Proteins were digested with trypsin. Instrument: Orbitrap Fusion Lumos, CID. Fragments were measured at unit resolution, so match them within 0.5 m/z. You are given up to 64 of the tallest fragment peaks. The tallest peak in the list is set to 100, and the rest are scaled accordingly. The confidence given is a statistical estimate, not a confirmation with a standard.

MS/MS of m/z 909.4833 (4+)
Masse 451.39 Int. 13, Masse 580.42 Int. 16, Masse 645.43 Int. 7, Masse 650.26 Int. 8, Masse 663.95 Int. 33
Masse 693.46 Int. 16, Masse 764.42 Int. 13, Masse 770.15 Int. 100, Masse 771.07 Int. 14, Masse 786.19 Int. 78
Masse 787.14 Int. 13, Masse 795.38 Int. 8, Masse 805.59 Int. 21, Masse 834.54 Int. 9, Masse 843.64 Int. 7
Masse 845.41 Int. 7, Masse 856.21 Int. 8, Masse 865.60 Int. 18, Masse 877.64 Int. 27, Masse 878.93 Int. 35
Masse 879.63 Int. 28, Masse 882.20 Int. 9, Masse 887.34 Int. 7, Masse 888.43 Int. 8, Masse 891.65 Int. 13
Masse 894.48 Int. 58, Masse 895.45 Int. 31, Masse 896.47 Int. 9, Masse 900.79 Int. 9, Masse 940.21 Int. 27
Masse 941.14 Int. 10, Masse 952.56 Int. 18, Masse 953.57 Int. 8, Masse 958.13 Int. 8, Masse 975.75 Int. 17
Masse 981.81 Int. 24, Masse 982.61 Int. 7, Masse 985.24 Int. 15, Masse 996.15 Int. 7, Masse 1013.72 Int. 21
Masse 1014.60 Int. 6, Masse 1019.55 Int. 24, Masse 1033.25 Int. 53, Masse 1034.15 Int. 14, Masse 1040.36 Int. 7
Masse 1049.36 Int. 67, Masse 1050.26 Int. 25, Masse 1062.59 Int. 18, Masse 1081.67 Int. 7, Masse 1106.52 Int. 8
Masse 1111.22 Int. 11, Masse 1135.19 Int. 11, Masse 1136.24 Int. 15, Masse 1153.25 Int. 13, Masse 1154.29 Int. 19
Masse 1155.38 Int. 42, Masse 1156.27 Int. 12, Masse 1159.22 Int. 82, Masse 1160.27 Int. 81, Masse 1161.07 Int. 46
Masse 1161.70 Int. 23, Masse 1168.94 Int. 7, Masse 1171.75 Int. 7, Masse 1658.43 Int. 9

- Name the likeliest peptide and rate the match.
  (+304.21)-SEEEDK(+304.21)PDAGPDADGK(+304.21)ESTAIEK(+304.21)
Confidence in the match: 99%
Lower-ranked matches: n/a

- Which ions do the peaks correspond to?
  - 451.39: y1
- 580.42: y2
- 693.46: y3
- 764.42: y4
- 865.60: y5
- 952.56: y6
- 1081.67: y7
- 786.19: y9²⁺
- 843.64: y10²⁺
- 878.93: y11²⁺
- 985.24: y13²⁺
- 1013.72: y14²⁺
- 1049.36: y15²⁺
- 1106.52: y16²⁺
- 1155.38: y17²⁺
- 996.15: y20³⁺
- 650.26: b3
- 894.48: b5
- 663.95: b6²⁺
- 770.15: b8²⁺
- 805.59: b9²⁺
- 940.21: b12²⁺
- 975.75: b13²⁺
- 1033.25: b14²⁺
- 958.13: b19³⁺
- 981.81: b20³⁺
- 1019.55: b21³⁺
- 1062.59: b22³⁺
- 1040.36: y15-H2O²⁺
- 895.45: b5 iso1
- 953.57: y6 iso1